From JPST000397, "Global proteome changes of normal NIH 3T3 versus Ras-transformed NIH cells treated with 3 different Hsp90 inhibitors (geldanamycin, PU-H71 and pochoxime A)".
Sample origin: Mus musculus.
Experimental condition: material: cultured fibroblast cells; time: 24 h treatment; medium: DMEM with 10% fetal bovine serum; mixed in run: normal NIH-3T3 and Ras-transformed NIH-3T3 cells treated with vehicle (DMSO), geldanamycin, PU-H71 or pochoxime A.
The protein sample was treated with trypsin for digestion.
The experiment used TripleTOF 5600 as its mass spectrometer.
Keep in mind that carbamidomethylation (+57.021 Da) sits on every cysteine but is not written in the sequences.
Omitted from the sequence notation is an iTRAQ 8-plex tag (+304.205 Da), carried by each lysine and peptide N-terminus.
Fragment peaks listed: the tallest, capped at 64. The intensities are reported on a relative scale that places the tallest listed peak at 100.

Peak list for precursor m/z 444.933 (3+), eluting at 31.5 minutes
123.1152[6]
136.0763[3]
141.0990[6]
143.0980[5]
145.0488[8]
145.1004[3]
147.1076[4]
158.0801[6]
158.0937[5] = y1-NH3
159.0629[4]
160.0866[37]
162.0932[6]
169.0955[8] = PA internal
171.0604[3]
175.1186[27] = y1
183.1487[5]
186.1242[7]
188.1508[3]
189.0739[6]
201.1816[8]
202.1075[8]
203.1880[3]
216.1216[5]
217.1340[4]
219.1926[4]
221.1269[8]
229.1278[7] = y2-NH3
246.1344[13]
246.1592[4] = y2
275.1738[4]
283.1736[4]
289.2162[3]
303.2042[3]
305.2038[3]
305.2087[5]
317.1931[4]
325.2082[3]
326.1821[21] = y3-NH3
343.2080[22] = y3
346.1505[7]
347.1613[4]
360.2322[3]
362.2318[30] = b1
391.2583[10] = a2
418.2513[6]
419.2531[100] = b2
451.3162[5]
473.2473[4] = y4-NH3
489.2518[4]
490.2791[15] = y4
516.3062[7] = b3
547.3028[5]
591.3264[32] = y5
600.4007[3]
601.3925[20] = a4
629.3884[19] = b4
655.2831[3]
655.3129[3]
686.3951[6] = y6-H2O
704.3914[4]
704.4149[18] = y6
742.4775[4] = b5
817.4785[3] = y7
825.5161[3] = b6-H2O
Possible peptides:
#1 GGPILTFPAR (high, 99%)
PTMs: only the fixed ones | Molecular formula: C55[13C]7H101N16[15N]O15 | Monoisotopic mass: 1331.7868 Da | Explained intensity: 60% | Cleavages seen: 9 of 9 | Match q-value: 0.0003 | Measured neutral mass: 1331.777 Da | Stretches of unproven order: none